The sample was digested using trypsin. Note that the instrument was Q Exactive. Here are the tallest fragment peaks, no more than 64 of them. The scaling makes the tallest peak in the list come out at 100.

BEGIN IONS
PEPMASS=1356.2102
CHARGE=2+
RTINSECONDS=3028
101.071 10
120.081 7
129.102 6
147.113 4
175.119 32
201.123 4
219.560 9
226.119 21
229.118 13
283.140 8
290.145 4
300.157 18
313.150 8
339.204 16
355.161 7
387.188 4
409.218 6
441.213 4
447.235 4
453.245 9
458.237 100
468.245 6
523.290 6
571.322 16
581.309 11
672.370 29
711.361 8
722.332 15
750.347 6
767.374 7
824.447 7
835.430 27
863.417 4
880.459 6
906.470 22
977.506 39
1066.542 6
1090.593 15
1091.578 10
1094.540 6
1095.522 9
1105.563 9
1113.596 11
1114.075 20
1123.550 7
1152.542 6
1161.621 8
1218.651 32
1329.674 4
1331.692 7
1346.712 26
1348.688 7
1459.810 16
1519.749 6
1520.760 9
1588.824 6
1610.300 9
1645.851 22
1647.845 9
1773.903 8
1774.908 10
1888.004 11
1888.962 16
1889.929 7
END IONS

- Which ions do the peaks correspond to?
  Imm-Q at 101.071; y1+ at 175.119; a2+ at 201.123; int PQ at 226.119; b2+ at 229.118; y2+ at 290.145; b3+ at 300.157; int SPQ at 313.150; int PQL at 339.204; y4-NH3+ at 441.213; int PQLN at 453.245; y4+ at 458.237; b5-H2O+ at 468.245; y5+ at 571.322; int PQLNQ at 581.309; y6+ at 672.370; b7+ at 711.361; b8+ at 824.447; y7+ at 835.430; y8+ at 906.470; y9+ at 977.506; b10+ at 1066.542; y10+ at 1090.593; b11-H2O+ at 1105.563; y21++ at 1113.596; y11+ at 1161.621; y12+ at 1218.651; y13-NH3+ at 1329.674; y13+ at 1346.712; b13-NH3+ at 1348.688; y14+ at 1459.810; y15+ at 1588.824; y16+ at 1645.851; y17+ at 1773.903; y17+ isotope at 1774.908

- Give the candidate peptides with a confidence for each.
  1) LDAVSPQLNQGEIQGAIAAYTLPADR, near certain

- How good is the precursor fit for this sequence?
  By calculation the m/z is 1356.2036, which means an error of +4.9 ppm.

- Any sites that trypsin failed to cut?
  Zero.

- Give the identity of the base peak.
  The signal at m/z 458.237 corresponds to y4+, namely the last 4 residues (PADR), charge 1+.

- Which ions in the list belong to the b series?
  b2, b3, b7, b8 and b10.